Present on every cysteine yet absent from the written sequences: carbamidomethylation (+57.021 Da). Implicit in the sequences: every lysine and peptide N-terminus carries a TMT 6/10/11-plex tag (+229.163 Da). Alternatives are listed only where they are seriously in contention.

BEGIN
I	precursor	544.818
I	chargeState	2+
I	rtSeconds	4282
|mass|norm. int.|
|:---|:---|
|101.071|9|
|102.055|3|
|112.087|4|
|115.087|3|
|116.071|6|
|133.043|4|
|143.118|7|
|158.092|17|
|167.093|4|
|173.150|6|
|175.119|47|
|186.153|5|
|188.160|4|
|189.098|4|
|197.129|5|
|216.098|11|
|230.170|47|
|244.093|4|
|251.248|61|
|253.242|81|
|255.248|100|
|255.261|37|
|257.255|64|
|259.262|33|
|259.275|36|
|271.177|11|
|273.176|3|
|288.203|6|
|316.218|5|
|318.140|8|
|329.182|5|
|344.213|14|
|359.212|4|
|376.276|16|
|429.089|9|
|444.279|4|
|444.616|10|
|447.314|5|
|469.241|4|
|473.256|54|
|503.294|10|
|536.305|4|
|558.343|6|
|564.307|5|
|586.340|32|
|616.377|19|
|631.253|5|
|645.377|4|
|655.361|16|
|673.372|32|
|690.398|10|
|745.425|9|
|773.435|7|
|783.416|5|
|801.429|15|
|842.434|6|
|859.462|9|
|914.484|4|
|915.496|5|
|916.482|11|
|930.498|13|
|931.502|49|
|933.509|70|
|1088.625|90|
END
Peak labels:
- 175.12: y1 +R
- 288.20: y2 +L
- 503.29: y4 +SQ
- 616.38: y5 +L
- 745.43: y6 +E
- 344.21: b1 +N
- 473.26: b2 +E
- 586.34: b3 +L
- 673.37: b4 +S
- 801.43: b5 +Q
- 158.09: y1-NH3
- 271.18: y2-NH3
- 655.36: b4-H2O
- 783.42: b5-H2O
- 316.22: a1
- 558.34: a3
- 645.38: a4
- 773.44: a5
- 536.31: parent-NH3(2+)
- 1088.63: parent
- 329.18: internal LSQ
- 101.07: imm. Q
- 102.06: imm. E
- 112.09: imm. R-NH3
- 230.17: intact tag
Peptide candidates:
  NELSQLR (99%)
Mods: only the fixed ones
Formula: C43[13C]4H82N13[15N]O15
Calculated monoisotopic mass: 1087.6189 Da
Share of listed intensity explained: 39%
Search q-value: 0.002
Measured neutral mass: 1087.621 Da
Order taken from the database: none

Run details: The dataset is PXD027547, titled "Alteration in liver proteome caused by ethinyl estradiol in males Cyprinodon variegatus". Biological source: Cyprinodon variegatus. The protease used was trypsin. Mass spectrometer used: LTQ Orbitrap Elite.